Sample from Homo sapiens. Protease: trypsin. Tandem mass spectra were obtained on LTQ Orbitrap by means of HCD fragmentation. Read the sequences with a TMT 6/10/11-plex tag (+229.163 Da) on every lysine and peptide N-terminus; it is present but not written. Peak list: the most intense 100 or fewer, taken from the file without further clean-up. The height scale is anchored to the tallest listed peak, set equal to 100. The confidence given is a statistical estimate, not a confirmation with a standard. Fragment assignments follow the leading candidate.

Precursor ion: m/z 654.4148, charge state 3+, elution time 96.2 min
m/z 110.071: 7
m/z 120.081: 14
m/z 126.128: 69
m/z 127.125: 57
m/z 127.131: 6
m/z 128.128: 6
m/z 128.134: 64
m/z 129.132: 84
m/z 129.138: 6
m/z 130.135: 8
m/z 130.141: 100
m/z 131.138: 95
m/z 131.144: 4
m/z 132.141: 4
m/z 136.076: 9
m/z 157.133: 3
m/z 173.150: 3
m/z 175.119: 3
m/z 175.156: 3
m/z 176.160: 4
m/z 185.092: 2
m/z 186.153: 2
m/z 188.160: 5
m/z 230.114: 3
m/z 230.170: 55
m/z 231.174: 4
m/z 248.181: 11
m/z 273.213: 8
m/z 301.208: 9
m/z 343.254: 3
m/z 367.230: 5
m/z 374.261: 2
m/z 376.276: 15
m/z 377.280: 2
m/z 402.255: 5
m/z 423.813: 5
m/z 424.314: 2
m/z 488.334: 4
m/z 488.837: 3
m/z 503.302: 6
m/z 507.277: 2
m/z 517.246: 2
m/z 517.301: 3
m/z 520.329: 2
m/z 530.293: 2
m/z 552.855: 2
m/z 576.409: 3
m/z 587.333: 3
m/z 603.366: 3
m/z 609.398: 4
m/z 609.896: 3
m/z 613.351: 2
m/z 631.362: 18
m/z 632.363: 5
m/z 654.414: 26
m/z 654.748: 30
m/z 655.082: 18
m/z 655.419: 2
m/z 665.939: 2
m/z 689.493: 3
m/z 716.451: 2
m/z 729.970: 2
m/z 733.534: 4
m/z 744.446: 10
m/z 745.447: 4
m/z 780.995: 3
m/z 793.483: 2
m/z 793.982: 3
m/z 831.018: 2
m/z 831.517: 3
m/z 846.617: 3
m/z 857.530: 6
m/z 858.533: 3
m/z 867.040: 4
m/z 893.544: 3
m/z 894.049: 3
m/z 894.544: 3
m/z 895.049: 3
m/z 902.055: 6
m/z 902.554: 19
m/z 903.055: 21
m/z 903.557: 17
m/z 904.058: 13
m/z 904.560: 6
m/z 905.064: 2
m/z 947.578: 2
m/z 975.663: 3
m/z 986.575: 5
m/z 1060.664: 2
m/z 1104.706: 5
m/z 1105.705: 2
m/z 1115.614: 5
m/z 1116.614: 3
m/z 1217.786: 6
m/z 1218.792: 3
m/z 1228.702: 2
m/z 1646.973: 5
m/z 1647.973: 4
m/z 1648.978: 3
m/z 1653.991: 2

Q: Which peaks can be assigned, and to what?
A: 376.28 y1 +K, 733.53 y2 +K, 846.62 y3 +L, 423.81 y3^2, 975.66 y4 +E, 488.33 y4^2, 1104.71 y5 +E, 552.86 y5^2, 1217.79 y6 +L, 609.40 y6^2, 665.94 y7^2 +I, 729.97 y8^2 +Q, 831.02 y10^2 +TT, 301.21 b1 +A, 402.26 b2 +T, 503.30 b3 +T, 631.36 b4 +Q, 744.45 b5 +I, 857.53 b6 +L, 986.58 b7 +E, 1115.61 b8 +E, 1228.70 b9 +L, 793.48 b10^2 +K, 613.35 b4-H2O, 273.21 a1, 374.26 a2, 603.37 a4, 716.45 a5, 654.41 precursor^3, 230.17 intact tag, 126.13 reporter, 127.13 reporter, 127.13 reporter, 128.13 reporter, 128.13 reporter, 129.13 reporter, 129.14 reporter, 130.14 reporter, 130.14 reporter, 131.14 reporter, 131.14 reporter, 132.14 reporter iso1, 231.17 intact tag iso1, 377.28 y1 iso1, 424.31 y3^2 iso1, 488.84 y4^2 iso1, 609.90 y6^2 iso1, 632.36 b4 iso1, 654.75 precursor^3 iso1, 655.08 precursor^3 iso2, 655.42 precursor^3 iso3, 745.45 b5 iso1, 793.98 b10^2 iso1, 831.52 y10^2 iso1, 858.53 b6 iso1, 1105.71 y5 iso1, 1116.61 b8 iso1, 1218.79 y6 iso1

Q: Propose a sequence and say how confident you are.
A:
1. ATTQILEELKK | 99%

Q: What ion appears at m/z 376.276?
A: m/z 376.276 is identified as y1, representing the last residue (K), charge 1+.

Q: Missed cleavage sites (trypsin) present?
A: Missed cleavage count: 1; located after K10.